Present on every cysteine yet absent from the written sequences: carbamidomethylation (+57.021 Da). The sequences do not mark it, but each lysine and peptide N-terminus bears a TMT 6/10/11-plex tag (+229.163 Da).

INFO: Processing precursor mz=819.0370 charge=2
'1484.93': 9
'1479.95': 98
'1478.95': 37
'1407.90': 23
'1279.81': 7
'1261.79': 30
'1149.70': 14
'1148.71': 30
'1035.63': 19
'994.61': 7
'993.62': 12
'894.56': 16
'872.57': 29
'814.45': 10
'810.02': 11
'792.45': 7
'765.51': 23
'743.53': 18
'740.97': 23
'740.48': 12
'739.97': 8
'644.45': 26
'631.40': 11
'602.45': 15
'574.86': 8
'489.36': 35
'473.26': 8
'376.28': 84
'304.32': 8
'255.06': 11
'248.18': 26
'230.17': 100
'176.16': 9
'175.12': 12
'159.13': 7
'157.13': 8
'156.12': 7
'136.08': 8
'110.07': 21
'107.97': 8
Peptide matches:
  GKVEYLLK: 99%
Molecular formula: C69[13C]12H136N13[15N]3O18 | Precursor error: +3.8 ppm | Cleavages seen: 6 of 7 | Neutral mass: 1636.059 Da
What each peak is:
136.08	Y immonium
230.17	cleaved tag
376.28	y_1
489.36	y_2
574.86	b_6(2+)
602.45	y_3
631.40	b_7(2+)
644.45	b_2
743.53	b_3
765.51	y_4
810.02	precursor-H2O(2+)
872.57	b_4
894.56	y_5
993.62	y_6
1035.63	b_5
1148.71	b_6
1261.79	b_7

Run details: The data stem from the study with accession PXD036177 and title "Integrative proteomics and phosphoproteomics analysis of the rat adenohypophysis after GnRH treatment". Species of origin: Rattus norvegicus. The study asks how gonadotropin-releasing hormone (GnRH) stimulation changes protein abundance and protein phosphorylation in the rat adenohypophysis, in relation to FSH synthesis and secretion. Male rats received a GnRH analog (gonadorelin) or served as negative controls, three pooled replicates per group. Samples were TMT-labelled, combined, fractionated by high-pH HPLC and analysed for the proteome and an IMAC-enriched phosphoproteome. The sample: material: adenohypophysis; multiplexed conditions: negative control and GnRH (gonadorelin) treated. Proteolytic enzyme: trypsin. Mass spectrometer Q Exactive HF, fragmentation HCD.